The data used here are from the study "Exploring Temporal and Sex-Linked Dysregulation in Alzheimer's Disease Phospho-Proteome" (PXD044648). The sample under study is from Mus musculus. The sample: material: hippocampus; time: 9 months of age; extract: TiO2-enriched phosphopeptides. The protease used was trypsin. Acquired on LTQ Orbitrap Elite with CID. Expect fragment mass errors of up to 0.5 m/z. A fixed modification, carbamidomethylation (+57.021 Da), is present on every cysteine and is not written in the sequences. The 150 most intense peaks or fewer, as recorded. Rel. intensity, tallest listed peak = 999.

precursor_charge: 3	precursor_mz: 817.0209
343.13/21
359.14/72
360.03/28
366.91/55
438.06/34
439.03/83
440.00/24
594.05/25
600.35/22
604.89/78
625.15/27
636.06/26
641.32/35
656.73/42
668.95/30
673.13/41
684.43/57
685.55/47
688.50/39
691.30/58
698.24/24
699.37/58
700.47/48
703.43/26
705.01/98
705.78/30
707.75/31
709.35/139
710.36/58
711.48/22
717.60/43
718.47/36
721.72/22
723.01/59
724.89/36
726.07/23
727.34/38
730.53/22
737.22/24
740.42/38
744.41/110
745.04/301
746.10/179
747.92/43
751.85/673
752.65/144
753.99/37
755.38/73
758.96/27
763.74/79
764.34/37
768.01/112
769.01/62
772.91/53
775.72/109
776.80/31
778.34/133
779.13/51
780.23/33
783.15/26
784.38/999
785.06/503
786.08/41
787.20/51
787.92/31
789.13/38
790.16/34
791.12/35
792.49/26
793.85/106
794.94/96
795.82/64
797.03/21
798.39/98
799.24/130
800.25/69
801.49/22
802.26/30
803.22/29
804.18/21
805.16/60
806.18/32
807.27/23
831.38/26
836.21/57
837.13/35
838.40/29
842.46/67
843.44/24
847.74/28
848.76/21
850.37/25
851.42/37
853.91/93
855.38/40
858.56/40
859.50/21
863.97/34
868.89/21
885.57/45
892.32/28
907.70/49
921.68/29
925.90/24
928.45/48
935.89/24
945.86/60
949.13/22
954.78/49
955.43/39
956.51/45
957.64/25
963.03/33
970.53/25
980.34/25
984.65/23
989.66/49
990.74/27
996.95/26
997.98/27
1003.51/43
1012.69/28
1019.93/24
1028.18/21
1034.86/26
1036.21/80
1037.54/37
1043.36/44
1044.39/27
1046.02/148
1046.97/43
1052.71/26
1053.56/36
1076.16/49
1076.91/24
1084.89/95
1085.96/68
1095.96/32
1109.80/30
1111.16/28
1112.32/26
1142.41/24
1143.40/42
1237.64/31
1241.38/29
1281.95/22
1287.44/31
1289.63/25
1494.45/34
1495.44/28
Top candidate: [-17.0265]-QS[+79.9663]PS[+79.9663]PTLEEEPGVLSDPALPDK
Estimated confidence: 0.90
Formula: C100H159N23O44P2 | Precursor error: +0.9 ppm | Intensity explained: 18% | Source protein: 3',5'-cyclic-AMP phosphodiesterase 4A (Pde4a, O89084) | Residues: 671-692 | Species: Mus musculus | Stretches of unproven order: Q1-L7, P11-V13, S15-L19, P20-K22
Peak identities: 784.38 parent-H3PO4 3+; 798.39 y(15) 2+; 799.24 b(15)-H3PO4 2+; 842.46 y(8); 843.44 y(8) M+1; 955.43 y(9); 1046.02 b(19) 2+; 1241.38 b(10); 1494.45 b(13); 1495.44 b(13) M+1